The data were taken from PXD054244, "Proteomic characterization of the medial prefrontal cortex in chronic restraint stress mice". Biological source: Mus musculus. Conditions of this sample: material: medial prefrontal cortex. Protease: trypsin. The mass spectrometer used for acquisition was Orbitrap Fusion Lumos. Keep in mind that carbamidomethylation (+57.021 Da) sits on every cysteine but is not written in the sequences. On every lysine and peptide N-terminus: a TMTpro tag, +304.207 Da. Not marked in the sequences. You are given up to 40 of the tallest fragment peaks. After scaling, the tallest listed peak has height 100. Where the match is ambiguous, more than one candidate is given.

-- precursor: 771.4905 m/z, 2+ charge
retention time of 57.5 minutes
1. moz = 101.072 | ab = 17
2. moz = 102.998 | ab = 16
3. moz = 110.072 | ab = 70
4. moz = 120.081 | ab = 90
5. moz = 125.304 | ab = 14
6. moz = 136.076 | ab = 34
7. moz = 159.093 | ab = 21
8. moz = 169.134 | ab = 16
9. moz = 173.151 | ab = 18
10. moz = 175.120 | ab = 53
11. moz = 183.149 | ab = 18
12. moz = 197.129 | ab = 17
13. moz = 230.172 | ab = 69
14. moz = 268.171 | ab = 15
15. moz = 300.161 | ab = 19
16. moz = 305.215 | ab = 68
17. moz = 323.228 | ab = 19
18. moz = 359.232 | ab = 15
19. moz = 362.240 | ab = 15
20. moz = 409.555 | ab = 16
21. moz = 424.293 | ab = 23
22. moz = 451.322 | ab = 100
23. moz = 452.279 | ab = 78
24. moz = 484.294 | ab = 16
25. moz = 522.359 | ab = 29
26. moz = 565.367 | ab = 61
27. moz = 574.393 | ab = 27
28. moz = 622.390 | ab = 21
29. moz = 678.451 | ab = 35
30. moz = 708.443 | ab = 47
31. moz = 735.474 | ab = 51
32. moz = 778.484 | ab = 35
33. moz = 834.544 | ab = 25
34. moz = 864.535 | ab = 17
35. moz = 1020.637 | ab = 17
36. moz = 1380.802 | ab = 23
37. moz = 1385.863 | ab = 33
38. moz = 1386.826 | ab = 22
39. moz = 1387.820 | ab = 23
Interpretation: FLLGVWAK 0.99
Chemical formula: C64[13C]14H122N12[15N]4O15
Backbone bonds with an ion: 7 of 7
Source protein: Pre-mRNA-splicing factor 18 (Prpf18, Q8BM39)
Species: Mus musculus
Precursor neutral mass: 1540.966 Da
Stretches of unproven order: none
Interpreted peaks:
y(1)	451.322
F immonium	120.081
b(1)	452.279
intact tag	305.215
b(2)	565.367
b(4)	735.474
y(3)	708.443
b(3)	678.451
y(2)	522.359
b(5)	834.544
a(1)	424.293
W immonium	159.093
y(5)	864.535
b(6)	1020.637